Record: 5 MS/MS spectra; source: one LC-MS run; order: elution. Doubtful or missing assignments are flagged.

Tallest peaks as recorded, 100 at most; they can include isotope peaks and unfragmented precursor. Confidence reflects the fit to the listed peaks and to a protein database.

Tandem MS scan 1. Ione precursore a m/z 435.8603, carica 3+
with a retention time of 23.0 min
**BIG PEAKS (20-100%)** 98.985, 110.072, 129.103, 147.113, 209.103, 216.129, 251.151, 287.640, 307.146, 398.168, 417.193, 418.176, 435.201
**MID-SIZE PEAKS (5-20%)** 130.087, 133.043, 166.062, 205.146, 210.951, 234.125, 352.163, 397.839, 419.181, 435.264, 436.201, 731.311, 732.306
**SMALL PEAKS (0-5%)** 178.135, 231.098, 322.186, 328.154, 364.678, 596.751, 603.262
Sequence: LHAHDEAN(-nh3)QC(cam)K (confidence 0.70)
Marked peaks:
- 110.072: imm H
- 129.103: y(1)-H2O
- 130.087: y(1)-NH3
- 133.043: imm C(cam)
- 147.113: y(1)
- 209.103: internal HA
- 251.151: b(2)
- 287.640: b(5)++
- 307.146: y(2)
- 322.186: b(3)
- 352.163: b(6)++
- 398.168: y(10)+++
- 417.193: y(3)-H2O
- 418.176: y(3)-NH3
- 419.181: y(3)-NH3 13C
- 596.751: y(10)++
- 603.262: y(5)
- 732.306: y(6)

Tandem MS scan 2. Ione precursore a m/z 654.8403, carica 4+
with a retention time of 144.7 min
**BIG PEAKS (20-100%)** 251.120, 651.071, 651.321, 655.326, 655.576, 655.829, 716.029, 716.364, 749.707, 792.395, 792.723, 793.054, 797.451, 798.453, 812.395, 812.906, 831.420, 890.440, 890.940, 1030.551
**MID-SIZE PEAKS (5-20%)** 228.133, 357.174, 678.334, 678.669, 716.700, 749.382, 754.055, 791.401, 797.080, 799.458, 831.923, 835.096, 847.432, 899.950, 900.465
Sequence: LNELLAYHTGQDLETIKRDTER as its M+1 isotope (confidence 0.90)
Marked peaks:
- 228.133: b(2)
- 357.174: b(3)
- 678.334: b(12)++
- 716.029: y(18)+++
- 716.364: y(18)+++ 13C
- 716.700: y(18)+++ 13C2
- 831.420: y(14)++
- 831.923: y(14)++ 13C
- 899.950: y(15)++

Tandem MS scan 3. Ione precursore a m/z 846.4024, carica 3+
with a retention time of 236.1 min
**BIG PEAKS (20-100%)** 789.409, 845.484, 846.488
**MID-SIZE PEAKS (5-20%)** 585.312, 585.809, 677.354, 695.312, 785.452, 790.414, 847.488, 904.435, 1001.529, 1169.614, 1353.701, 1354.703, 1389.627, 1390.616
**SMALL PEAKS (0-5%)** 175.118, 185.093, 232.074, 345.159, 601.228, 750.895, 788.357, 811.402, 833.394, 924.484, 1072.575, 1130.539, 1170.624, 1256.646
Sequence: AC(cam)LLGLM(ox)GQWPDC(cam)IDPSTIESR as its M+2 isotope (confidence 0.90)
Marked peaks:
- 175.118: y(1)
- 185.093: internal PS
- 232.074: b(2)
- 345.159: b(3)
- 601.228: internal PDC(cam)ID
- 695.312: y(12)++
- 788.357: y(13)++
- 789.409: y(7)
- 790.414: y(7) 13C
- 904.435: y(8)
- 1389.627: y(12)

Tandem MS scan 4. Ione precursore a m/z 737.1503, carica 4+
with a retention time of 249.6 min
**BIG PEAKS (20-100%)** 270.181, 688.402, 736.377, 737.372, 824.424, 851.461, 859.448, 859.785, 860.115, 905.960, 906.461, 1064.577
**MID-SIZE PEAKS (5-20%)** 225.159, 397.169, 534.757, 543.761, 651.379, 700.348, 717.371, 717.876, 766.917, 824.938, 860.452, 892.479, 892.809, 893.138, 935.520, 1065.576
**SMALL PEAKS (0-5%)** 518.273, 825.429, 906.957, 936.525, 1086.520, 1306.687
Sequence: GLVVPVLRN(deam)AESMSLAEIENGIATFGKK as its M+1 isotope (confidence 0.50); or GLVVPVLRNAESMSLAEIENGIATFGKK as its M+2 isotope (confidence 0.05)
Marked peaks under the best match:
- 270.181: b(3)
- 651.379: y(6)
- 859.448: y(24)+++
- 859.785: y(24)+++ 13C
- 860.115: y(24)+++ 13C2
- 860.452: y(24)+++ 13C3
- 892.479: y(25)+++
- 892.809: y(25)+++ 13C
- 893.138: y(25)+++ 13C2
- 935.520: y(9)
- 936.525: y(9) 13C
- 1064.577: y(10)
- 1065.576: y(10) 13C
- 1306.687: y(12)

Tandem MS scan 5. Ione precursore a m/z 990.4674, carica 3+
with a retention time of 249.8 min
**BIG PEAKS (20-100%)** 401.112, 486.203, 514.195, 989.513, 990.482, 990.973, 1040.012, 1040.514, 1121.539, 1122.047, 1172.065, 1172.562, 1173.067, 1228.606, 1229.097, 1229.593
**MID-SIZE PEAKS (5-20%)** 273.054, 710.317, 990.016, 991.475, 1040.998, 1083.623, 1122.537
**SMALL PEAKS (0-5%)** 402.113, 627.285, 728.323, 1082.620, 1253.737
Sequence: C(pyrocam)EQILTYVEEAEAEASDAHARPAGQLK (confidence 0.40)
Marked peaks:
- 273.054: b(2)
- 401.112: b(3)
- 402.113: b(3) 13C
- 486.203: a(4)
- 514.195: b(4)
- 627.285: b(5)
- 710.317: b(6)-H2O
- 728.323: b(6)
- 1040.012: y(20)++
- 1040.514: y(20)++ 13C
- 1121.539: y(21)++
- 1122.047: y(21)++ 13C
- 1172.065: y(22)++
- 1172.562: y(22)++ 13C
- 1173.067: y(22)++ 13C2
- 1228.606: y(23)++

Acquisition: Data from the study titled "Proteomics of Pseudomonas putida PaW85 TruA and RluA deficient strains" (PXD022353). The sample was taken from Pseudomonas putida KT2440. The sample: strain: PaW85 (KT2440 isogenic); material: whole cells; genotype: truA deletion; medium: M9 glucose + casamino acids; time: mid-log phase. Digest: trypsin. Which instrument? LTQ Orbitrap XL.